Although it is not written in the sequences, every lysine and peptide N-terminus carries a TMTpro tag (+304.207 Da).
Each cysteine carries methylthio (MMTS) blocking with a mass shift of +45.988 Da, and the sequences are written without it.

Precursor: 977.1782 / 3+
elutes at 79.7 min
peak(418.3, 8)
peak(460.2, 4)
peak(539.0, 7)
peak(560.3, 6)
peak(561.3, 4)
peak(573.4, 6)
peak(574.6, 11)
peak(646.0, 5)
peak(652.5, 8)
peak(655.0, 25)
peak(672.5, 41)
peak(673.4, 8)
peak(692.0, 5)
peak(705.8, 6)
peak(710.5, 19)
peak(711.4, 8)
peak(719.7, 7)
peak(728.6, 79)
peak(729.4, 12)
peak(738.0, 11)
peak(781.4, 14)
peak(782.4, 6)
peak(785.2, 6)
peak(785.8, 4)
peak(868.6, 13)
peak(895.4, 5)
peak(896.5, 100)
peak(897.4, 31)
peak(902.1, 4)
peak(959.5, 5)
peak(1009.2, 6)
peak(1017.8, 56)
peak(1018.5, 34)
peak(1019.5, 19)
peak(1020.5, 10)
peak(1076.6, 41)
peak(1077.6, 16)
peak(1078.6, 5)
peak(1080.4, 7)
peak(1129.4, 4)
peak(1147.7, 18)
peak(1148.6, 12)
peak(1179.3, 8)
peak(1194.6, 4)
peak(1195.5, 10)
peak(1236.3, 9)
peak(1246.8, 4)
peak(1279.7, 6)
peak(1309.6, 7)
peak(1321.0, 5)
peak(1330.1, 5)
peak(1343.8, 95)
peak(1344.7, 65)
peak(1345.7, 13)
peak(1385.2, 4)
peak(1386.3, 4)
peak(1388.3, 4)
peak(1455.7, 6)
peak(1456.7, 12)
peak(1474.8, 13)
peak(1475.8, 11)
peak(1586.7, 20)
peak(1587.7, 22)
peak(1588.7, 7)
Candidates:
#1 IYAEDPSNNFMPVAGPLVHLSTPR | almost certain
Mods: only the fixed ones
Calculated mass: 2928.5129 Da
Error: -0.0 ppm
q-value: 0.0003
From protein: Methylcrotonoyl-CoA carboxylase subunit alpha, mitochondrial (MCCC1, Q96RQ3)
Taxon: Homo sapiens
Precursor neutral mass: 2928.513 Da
Fragment ions:
418.3	b1
460.2	y4
539.0	y10²⁺
573.4	y5
574.6	y11²⁺
652.5	b3
655.0	b9²⁺
672.5	y13²⁺
710.5	y6
711.4	y6 13C
738.0	y14²⁺
781.4	b4
782.4	b4 13C
868.6	y16²⁺
896.5	b5
897.4	b5 13C
1017.8	y19²⁺
1076.6	y10
1077.6	y10 13C
1080.4	b7
1147.7	y11
1148.6	y11 13C
1179.3	b19²⁺
1194.6	b8
1246.8	y12
1343.8	y13
1344.7	y13 13C
1455.7	b10
1474.8	y14
1475.8	y14 13C
1586.7	b11
1587.7	b11 13C

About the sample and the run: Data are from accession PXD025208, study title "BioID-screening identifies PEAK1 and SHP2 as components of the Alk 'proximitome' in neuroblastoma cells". The material is from Homo sapiens. Conditions of this sample: strain: neuroblastoma cell line expressing inducible ALK-BirA*; material: cells; extract: streptavidin pull-down of biotinylated proteins. Digestion was done with trypsin. Fragmentation by CID; spectra measured on Orbitrap Fusion Lumos. Expect fragment mass errors of up to 0.5 m/z.